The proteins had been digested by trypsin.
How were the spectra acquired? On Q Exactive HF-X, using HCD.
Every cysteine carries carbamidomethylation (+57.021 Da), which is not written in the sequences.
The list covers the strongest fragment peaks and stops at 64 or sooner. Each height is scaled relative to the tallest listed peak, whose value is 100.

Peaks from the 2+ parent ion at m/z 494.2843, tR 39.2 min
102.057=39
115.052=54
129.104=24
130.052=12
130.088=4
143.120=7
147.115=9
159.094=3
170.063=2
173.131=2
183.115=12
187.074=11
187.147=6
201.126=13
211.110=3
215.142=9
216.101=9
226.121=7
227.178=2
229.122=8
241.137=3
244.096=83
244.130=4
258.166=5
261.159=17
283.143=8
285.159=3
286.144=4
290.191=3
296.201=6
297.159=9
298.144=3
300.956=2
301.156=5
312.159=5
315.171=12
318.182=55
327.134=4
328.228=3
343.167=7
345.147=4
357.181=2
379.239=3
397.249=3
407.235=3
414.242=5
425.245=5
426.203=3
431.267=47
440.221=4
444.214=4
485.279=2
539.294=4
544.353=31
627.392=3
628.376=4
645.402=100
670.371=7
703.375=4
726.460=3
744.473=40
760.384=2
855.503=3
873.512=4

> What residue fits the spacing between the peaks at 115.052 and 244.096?
Gap of 129.044 observed, consistent with residue mass 129.043 for glutamate (E).

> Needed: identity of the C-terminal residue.
Lysine (K).

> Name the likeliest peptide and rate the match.
GGEVTLLGNK [firm]

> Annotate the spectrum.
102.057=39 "immonium E"
115.052=54 "b2"
129.104=24 "y1-H2O"
130.052=12 "unassigned"
130.088=4 "y1-NH3"
143.120=7 "unassigned"
147.115=9 "y1"
159.094=3 "unassigned"
170.063=2 "unassigned"
173.131=2 "int(VT-CO)"
183.115=12 "int(VT-H2O)"
187.074=11 "int(GE)"
187.147=6 "int(TL-CO)"
201.126=13 "int(VT)"
211.110=3 "int(EV-H2O)"
215.142=9 "int(TL)"
216.101=9 "a3"
226.121=7 "unassigned"
227.178=2 "int(LL)"
229.122=8 "int(EV)"
241.137=3 "unassigned"
244.096=83 "b3"
244.130=4 "y2-NH3"
258.166=5 "unassigned"
261.159=17 "y2"
283.143=8 "unassigned"
285.159=3 "int(LGN)"
286.144=4 "int(GEV)"
290.191=3 "unassigned"
296.201=6 "unassigned"
297.159=9 "unassigned"
298.144=3 "unassigned"
300.956=2 "unassigned"
301.156=5 "y3-NH3"
312.159=5 "unassigned"
315.171=12 "a4"
318.182=55 "y3"
327.134=4 "unassigned"
328.228=3 "int(TLL)"
343.167=7 "b4"
345.147=4 "unassigned"
357.181=2 "unassigned"
379.239=3 "unassigned"
397.249=3 "unassigned"
407.235=3 "unassigned"
414.242=5 "y4-NH3"
425.245=5 "unassigned"
426.203=3 "b5-H2O"
431.267=47 "y4"
440.221=4 "unassigned"
444.214=4 "b5"
485.279=2 "precursor-H2O 2+"
539.294=4 "b6-H2O"
544.353=31 "y5"
627.392=3 "y6-H2O"
628.376=4 "y6-NH3"
645.402=100 "y6"
670.371=7 "unassigned"
703.375=4 "unassigned"
726.460=3 "y7-H2O"
744.473=40 "y7"
760.384=2 "unassigned"
855.503=3 "y8-H2O"
873.512=4 "y8"